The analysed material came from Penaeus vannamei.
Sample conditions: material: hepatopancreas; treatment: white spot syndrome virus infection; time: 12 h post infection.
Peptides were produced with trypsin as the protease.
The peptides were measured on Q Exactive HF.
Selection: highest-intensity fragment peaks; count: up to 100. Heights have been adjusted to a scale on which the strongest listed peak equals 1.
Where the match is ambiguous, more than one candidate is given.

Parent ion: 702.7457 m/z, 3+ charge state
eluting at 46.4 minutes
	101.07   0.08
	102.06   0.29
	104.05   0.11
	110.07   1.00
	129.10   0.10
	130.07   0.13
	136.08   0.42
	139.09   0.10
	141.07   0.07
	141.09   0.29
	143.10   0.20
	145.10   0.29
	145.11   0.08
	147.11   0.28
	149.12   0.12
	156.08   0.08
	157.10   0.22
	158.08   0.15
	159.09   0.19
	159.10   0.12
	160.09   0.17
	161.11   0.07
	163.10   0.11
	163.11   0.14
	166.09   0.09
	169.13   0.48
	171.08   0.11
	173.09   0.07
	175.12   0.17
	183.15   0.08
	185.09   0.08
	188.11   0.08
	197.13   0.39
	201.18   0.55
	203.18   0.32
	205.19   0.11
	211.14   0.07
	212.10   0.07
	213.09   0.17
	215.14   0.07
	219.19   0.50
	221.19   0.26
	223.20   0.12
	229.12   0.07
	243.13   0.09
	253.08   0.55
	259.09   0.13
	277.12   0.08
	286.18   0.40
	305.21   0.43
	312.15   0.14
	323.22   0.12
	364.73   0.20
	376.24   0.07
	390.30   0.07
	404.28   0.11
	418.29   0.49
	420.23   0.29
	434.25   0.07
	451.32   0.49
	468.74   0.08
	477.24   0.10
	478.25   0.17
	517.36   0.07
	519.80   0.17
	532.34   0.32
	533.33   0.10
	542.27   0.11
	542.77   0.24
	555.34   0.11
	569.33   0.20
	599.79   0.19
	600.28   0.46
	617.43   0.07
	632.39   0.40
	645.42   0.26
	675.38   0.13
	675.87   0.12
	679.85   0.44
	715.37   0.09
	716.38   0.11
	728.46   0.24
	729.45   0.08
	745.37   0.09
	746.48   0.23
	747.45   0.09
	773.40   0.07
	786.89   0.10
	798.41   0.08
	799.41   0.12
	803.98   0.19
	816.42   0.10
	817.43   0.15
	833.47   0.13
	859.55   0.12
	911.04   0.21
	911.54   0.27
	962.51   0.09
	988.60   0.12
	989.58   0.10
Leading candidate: [+304.2054]-LNLTLEEGK[+304.2054]VDPVA
Estimated confidence: confident
PTMs: an iTRAQ 8-plex tag on the N-terminus and an iTRAQ 8-plex tag on K9 | Error: -1.9 ppm | Source protein: glutamine--tRNA ligase (C7M84_002132, A0A3R7MCN6) | Protein's organism: Penaeus vannamei | Measured neutral mass: 2105.215 Da | Order not shown by the fragments: G8-K9, V10-D11, P12-A14
Peak annotations: 102.06 imm. E; 286.18 y3; 390.30 a1; 418.29 b1; 532.34 b2; 617.43 a3; 645.42 b3; 728.46 b4-H2O; 729.45 b4-NH3; 746.48 b4; 803.98 b9^2+; 859.55 b5; 911.04 b11^2+; 911.54 b11^2+ M+1; 988.60 b6; 989.58 y7